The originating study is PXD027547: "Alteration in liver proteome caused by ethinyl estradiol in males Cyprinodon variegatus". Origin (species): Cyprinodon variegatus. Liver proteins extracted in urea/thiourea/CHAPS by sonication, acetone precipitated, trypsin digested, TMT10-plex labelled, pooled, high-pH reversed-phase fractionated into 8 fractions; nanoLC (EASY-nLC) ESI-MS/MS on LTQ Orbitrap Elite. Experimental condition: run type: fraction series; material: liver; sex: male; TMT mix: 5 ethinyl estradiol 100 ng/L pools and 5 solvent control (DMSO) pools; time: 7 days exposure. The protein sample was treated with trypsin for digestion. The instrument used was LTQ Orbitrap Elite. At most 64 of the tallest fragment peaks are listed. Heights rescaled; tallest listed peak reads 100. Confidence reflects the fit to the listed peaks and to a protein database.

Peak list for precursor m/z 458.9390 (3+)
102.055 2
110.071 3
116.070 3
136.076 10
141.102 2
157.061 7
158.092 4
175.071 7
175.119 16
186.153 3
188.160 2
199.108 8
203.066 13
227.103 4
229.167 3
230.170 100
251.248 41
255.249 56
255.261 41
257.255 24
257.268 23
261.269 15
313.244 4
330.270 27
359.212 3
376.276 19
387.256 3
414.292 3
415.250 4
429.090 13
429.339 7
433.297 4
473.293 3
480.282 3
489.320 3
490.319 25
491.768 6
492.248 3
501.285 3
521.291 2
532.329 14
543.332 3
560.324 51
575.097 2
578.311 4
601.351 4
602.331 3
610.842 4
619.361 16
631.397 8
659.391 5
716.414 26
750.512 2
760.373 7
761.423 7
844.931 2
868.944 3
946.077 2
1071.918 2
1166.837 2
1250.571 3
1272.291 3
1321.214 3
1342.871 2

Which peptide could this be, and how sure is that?
1. SDK(+229.16)VPENK(+229.16), firm, 99%

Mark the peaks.
230.170 intact tag; 560.324 b3; 716.414 y4; 490.319 y2; 376.276 y1; 619.361 y3; 532.329 a3; 203.066 b2; 631.397 a4; 175.071 a2; 659.391 b4; 601.351 y3-H2O; 473.293 y2-NH3; 602.331 y3-NH3; 102.055 imm(E)

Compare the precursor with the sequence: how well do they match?
Calculated m/z 458.9380 implies an error of +2.3 ppm.

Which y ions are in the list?
y1, y2, y3 and y4.